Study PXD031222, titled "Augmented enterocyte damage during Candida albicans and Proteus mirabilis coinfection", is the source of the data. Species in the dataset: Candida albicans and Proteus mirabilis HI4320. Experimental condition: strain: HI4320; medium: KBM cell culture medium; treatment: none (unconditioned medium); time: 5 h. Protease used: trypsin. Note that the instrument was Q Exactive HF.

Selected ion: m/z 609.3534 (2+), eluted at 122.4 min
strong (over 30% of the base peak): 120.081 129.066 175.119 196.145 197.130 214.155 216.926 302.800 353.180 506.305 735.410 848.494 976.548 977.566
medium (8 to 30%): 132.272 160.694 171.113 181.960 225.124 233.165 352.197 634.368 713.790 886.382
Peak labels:
* 120.08 = imm F
* 175.12 = y1
* 214.16 = a2
* 225.12 = b2-17
* 352.20 = b3-18
* 353.18 = b3-17
* 506.31 = y4
* 634.37 = y5
* 735.41 = y6
* 848.49 = y7
* 976.55 = y8
First choice: QIQLTQLFAR (confidence 0.99)
Calculated monoisotopic mass: 1216.6928 Da | Error: -0.5 ppm | Cleavages seen: 6 of 9 | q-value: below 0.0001 | Order not shown by the fragments: Q1-I2, L7-A9